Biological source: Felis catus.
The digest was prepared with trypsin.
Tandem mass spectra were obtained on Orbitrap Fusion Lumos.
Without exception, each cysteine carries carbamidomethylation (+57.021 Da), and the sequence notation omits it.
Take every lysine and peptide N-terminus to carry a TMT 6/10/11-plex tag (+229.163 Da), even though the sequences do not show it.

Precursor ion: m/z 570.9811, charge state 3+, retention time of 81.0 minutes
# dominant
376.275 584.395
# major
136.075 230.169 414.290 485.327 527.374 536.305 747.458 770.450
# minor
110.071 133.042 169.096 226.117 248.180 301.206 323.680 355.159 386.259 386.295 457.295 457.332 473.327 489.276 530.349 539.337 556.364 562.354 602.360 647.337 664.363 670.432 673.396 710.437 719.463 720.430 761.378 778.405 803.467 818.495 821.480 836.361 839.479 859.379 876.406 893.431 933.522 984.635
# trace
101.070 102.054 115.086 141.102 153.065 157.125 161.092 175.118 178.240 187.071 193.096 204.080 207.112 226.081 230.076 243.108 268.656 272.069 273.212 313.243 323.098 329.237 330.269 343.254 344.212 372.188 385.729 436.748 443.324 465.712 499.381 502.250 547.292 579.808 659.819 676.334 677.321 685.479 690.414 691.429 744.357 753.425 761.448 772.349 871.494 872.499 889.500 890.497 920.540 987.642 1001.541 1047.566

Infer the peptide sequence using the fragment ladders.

The precursor's neutral mass is 1709.921 Da, given m/z 570.9811 and charge 3+.

y series, C-terminal residue first, counted from water plus a proton (19.018):
y1 376.275: +357.257 = K(+229.16)
y2 536.305: +160.030 = C(+57.02)
y3 664.363: +128.058 = Q
y4 778.405: +114.042 = N
y5 893.431: +115.026 = D
Going from the last y ion to the whole peptide (MH+): 817.50 = an open gap

Stepping through the b ions from the N-terminus, beginning from a proton (1.007):
b1 301.206: +300.199 = A with the terminal +229.16
b2 414.290: +113.084 = L/I
b3 527.374: +113.084 = L/I
b4 584.395: +57.021 = G
b5 747.458: +163.063 = Y
b6 818.495: +71.037 = A
b7 933.522: +115.027 = D
b8 1047.566: +114.044 = N
Final b -> MH+ less water: 645.35 = an open gap

It matches ALLGYADNQCK, which is 1709.918 Da by calculation. These steps cannot tell L from I.

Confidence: 99%
Peak assignments: 376.275 -> y1; 536.305 -> y2; 268.656 -> y2^2+; 664.363 -> y3; 778.405 -> y4; 893.431 -> y5; 301.206 -> b1; 414.290 -> b2; 527.374 -> b3; 584.395 -> b4; 747.458 -> b5; 818.495 -> b6; 933.522 -> b7; 1047.566 -> b8; 647.337 -> y3-17; 761.378 -> y4-17; 876.406 -> y5-17; 273.212 -> a1; 386.295 -> a2; 499.381 -> a3; 719.463 -> a5; 187.071 -> int AD; 230.076 -> int DN; 243.108 -> int NQ; 101.070 -> Q immonium; 133.042 -> C(cam) immonium; 136.075 -> Y immonium; 230.169 -> whole tag